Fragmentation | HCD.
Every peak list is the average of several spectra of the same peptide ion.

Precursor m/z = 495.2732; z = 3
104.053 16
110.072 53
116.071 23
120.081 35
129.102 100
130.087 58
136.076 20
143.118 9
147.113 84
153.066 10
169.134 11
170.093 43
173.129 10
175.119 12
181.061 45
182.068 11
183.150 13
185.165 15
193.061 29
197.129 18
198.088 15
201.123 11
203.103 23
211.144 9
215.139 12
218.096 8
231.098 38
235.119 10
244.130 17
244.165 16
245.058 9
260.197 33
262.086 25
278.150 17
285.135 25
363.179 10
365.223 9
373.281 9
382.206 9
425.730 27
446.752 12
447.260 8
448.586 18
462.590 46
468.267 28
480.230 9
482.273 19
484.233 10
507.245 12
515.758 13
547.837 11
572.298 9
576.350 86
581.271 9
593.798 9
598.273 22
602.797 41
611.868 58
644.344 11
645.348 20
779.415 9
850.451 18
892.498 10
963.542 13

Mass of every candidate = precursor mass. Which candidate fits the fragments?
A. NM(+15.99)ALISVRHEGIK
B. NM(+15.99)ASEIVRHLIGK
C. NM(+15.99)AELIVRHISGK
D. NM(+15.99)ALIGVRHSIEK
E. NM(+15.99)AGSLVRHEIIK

Answer: E
Ion types: b and y; matched: 5 for A, 4 for B, 4 for C, 4 for D and 7 for E.

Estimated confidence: 0.99
Peak assignments: imm. M 104.053; imm. H 110.072; y1-H2O+ 129.102; y1-NH3+ 130.087; y1+ 147.113; b2-CH4SO+ 198.088; b2-NH3+ 245.058; y2+ 260.197; b2+ 262.086; y3+ 373.281; y9++ 547.837; y10++ 576.350; y11++ 611.868